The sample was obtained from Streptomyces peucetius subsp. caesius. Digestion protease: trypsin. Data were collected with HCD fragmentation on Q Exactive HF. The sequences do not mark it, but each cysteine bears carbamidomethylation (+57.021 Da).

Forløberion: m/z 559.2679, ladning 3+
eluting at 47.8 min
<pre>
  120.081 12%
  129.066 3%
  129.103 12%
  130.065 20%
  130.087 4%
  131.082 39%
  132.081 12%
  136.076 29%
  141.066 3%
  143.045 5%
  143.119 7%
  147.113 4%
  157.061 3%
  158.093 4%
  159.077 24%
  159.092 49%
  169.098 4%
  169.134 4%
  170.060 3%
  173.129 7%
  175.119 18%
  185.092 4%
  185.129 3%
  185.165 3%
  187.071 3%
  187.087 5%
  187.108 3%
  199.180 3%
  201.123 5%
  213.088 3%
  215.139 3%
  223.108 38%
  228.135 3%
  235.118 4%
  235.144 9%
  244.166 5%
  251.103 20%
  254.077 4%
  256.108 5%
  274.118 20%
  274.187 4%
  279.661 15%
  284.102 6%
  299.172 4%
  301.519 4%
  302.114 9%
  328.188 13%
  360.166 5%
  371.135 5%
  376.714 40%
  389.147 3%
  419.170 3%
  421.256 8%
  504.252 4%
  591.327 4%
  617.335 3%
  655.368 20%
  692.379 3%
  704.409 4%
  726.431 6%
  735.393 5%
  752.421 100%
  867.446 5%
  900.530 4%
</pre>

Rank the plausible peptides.
SADWSYVDPPHFVR
ID confidence: near certain

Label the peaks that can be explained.
- y1, 175.119
- y2, 274.187
- y3, 421.256
- y4(2+), 279.661
- y5, 655.368
- y5(2+), 328.188
- y6, 752.421
- y6(2+), 376.714
- y7, 867.446
- b2, 159.077
- y1-NH3, 158.093
- y6-NH3, 735.393
- b2-H2O, 141.066
- a2, 131.082
- internal DP-CO, 185.092
- internal AD, 187.071
- internal DP, 213.088
- internal SY-CO, 223.108
- internal PH, 235.118
- internal SY, 251.103
- internal WS-H2O, 256.108
- internal WS, 274.118
- internal DW, 302.114
- internal DWS-H2O, 371.135
- internal DWS, 389.147
- imm. F, 120.081
- imm. Y, 136.076
- imm. W, 159.092

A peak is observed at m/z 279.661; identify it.
That's y4(2+) at m/z 279.661, in other words the last 4 residues (HFVR), charge 2+.